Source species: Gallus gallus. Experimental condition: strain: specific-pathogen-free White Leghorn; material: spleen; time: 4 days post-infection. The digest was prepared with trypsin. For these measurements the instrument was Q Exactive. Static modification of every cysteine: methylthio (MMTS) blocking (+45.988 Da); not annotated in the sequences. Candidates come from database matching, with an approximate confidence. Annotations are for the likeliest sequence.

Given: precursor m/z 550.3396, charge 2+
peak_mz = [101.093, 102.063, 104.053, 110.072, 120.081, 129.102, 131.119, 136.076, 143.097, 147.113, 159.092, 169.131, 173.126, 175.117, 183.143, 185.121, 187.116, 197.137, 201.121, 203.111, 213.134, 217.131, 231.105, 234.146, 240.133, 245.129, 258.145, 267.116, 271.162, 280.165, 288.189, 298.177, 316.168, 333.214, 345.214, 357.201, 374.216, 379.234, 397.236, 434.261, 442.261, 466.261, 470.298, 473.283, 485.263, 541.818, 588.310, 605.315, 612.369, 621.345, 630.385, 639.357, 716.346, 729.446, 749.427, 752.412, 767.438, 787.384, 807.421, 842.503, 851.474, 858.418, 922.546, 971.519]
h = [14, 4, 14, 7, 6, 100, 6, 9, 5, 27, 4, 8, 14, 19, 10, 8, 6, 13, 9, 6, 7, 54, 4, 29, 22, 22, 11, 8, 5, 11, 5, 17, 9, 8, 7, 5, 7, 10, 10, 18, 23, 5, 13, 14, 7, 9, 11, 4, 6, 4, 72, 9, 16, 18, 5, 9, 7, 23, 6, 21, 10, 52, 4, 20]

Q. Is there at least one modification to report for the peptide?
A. Modifications to report: none.

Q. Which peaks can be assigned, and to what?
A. 147.113 -> y1, 234.146 -> y2, 333.214 -> y3, 434.261 -> y4, 630.385 -> y6, 729.446 -> y7, 258.145 -> b2, 470.298 -> b4, 129.102 -> y1-H2O, 612.369 -> y6-H2O, 240.133 -> b2-H2O, 280.165 -> internal PVT-H2O, 298.177 -> internal PVT

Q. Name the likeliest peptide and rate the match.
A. KEIVPVTVSK
Conf.: 0.99
Other candidates: -